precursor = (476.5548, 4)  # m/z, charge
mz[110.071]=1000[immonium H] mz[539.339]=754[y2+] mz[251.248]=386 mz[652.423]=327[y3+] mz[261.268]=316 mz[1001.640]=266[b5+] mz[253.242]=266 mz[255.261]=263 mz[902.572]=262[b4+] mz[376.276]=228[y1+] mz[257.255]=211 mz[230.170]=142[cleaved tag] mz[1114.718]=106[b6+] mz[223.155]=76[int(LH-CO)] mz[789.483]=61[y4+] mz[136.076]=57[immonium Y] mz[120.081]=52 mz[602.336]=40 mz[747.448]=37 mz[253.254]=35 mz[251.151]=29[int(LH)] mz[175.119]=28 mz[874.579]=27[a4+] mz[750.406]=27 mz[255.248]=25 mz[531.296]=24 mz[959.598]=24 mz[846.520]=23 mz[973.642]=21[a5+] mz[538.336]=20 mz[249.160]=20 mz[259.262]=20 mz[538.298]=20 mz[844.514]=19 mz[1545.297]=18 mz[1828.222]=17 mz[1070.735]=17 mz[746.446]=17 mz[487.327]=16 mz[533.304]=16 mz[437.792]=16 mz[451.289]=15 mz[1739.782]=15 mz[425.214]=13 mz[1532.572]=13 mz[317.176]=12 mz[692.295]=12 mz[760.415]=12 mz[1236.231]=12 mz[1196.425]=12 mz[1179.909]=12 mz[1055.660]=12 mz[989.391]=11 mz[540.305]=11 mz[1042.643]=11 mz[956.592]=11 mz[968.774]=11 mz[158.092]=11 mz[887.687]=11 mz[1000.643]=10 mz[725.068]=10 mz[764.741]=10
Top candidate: [TMT6plex]-K[TMT6plex]SVEVLHIYK[TMT6plex]
Match confidence: 0.99
Modifications: a TMT 6/10/11-plex tag on the N-terminus, a TMT 6/10/11-plex tag on K1 and a TMT 6/10/11-plex tag on K10 | Calculated mass: 1902.1911 Da | Precursor mass error: -0.5 ppm | Explained intensity: 60% | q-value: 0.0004 | From protein: Dynein heavy chain, axonemal (MGAL_10B063050, A0A8B6DPS1) | Position in protein: 372-381 | Organism: Mytilus galloprovincialis | Order not shown by the fragments: K1-E4

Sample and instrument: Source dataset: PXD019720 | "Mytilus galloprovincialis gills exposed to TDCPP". organism=Mytilus galloprovincialis. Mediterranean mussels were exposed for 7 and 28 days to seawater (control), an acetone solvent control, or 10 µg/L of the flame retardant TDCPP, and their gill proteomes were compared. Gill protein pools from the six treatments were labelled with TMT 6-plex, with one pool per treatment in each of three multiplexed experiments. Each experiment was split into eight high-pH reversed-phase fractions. Digest: trypsin. Instrument of acquisition: LTQ Orbitrap Elite.